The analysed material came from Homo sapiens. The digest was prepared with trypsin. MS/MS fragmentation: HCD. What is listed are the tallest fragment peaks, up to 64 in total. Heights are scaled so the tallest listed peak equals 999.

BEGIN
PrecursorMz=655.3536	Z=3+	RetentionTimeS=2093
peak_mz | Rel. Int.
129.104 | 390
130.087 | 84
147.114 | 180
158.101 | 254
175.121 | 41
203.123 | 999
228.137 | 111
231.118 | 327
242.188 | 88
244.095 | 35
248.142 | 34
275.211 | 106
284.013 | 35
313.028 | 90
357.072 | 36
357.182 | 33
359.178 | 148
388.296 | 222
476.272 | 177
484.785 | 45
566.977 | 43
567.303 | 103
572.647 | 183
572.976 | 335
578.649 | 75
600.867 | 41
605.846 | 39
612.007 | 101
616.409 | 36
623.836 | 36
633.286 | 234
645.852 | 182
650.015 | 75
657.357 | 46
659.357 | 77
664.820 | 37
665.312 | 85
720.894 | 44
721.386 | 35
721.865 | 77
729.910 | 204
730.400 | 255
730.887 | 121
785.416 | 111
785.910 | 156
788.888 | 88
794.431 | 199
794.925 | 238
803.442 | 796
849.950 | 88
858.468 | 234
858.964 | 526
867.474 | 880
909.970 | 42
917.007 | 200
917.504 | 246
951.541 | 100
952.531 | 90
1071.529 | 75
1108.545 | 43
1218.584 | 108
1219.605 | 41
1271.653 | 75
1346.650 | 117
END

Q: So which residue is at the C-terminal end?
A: The residue is lysine (K).

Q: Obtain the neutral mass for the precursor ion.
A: Multiplying (m/z − 1.00728) by 3 gives a neutral mass of 1963.039 Da.

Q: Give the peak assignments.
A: 147.114 (y1) | 275.211 (y2) | 388.296 (y3) | 616.409 (y5) | 600.867 (y10²⁺) | 729.910 (y12²⁺) | 803.442 (y13²⁺) | 867.474 (y14²⁺) | 578.649 (y14³⁺) | 917.007 (y15²⁺) | 231.118 (b2) | 359.178 (b3) | 1219.605 (b10) | 788.888 (b13²⁺) | 129.104 (y1-H2O) | 130.087 (y1-NH3) | 720.894 (y12-H2O²⁺) | 721.386 (y12-NH3²⁺) | 794.431 (y13-H2O²⁺) | 794.925 (y13-NH3²⁺) | 858.468 (y14-H2O²⁺) | 858.964 (y14-NH3²⁺) | 203.123 (a2) | 228.137 (int VQ) | 242.188 (int IK) | 244.095 (int EN) | 917.504 (y15²⁺ isotope)

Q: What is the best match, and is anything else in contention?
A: MVQFEENGRKEIDIKK
Chance of being right: 99%